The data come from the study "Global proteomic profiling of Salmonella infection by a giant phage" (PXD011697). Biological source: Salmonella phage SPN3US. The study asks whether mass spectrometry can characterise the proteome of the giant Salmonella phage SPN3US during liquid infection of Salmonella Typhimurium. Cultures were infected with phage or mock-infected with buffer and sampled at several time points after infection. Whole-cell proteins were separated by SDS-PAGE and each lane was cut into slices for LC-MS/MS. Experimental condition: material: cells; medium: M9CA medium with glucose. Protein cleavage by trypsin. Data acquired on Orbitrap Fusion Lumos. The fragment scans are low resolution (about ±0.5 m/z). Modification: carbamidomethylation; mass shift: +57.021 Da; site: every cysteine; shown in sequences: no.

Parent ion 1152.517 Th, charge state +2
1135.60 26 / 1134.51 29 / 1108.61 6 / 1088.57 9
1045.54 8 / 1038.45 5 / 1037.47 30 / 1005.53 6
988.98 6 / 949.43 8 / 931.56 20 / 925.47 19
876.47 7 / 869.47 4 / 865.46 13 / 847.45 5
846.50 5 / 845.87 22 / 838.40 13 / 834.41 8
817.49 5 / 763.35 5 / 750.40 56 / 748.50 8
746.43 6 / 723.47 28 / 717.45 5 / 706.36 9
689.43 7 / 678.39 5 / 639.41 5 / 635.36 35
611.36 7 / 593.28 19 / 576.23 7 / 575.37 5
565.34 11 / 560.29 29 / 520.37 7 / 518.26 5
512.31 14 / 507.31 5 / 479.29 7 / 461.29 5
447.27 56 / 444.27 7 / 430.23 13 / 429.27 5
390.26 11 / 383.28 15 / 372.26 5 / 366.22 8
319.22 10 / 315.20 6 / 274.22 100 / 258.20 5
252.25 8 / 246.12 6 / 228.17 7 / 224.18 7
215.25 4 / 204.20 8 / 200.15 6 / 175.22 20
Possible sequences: {"VDLDGNPCGELEEQHVEHAR": "very strong, 99%"}
Molecular formula: C94H146N30O36S | Calculated monoisotopic mass: 2303.0237 Da | Share of listed intensity explained: 28% | Cleavages seen: 14 of 19 | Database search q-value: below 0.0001
Labelled peaks: y(9)+ 1134.51 | y(9)+ iso1 1135.60 | y(14)++ 845.87 | y(1)+ 175.22 | y(16)++ 931.56 | y(5)-H2O+ 593.28 | y(3)+ 383.28 | y(4)+ 512.31 | y(6)+ 748.50 | y(3)-NH3+ 366.22 | y(18)++ 1045.54 | y(2)-H2O+ 228.17 | y(5)+ 611.36 | y(7)+ 876.47 | y(8)+ 1005.53 | y(2)+ 246.12 | y(17)++ 988.98 | y(12)++ 717.45 | b(2)+ 215.25